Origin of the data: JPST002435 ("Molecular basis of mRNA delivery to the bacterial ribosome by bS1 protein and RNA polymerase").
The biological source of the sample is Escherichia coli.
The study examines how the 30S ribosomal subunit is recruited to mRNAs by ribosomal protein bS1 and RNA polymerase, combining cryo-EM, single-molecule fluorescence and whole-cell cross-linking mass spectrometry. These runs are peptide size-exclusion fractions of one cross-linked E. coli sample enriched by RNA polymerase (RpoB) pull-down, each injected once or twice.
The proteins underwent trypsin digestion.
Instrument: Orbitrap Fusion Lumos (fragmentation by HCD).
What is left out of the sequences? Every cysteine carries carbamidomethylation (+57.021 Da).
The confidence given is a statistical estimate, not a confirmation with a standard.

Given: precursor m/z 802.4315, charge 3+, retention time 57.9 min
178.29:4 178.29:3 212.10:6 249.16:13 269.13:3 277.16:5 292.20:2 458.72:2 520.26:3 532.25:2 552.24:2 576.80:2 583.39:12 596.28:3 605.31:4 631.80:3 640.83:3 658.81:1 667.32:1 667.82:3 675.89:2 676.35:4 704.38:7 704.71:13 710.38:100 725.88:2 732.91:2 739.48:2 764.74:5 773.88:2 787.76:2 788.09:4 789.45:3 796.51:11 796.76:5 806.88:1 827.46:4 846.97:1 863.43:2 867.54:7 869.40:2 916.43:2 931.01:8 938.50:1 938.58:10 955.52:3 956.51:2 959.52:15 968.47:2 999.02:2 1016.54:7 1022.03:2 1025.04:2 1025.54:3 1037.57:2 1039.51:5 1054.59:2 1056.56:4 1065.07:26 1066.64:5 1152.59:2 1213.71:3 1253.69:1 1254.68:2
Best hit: LYPNGPADINHFQAAGGVPVLVR
Confidence: 0.99
Alternative assignments: none in contention
Molecular formula: C110H169N31O30
Matched intensity: 69%
Protein match: Phosphogluconate dehydratase (edd, P0ADF7)
Protein positions: 336-358
Order taken from the database: P6-A7, G17-V18, P19-R23
Peak annotations: 249.16 a2; 269.13 internal PNG; 277.16 b2; 292.20 y5++; 552.24 internal PNGPAD; 583.39 y5; 675.89 y13++; 710.38 y21+++; 732.91 y14++; 739.48 y7; 764.74 y22+++; 789.45 y15++; 796.51 y8; 796.76 p-NH3+++; 846.97 y16++; 867.54 y9; 931.01 y18++; 938.58 y10; 959.52 y19++; 1016.54 y20++; 1056.56 y21-NH3++; 1065.07 y21++; 1066.64 y11; 1213.71 y12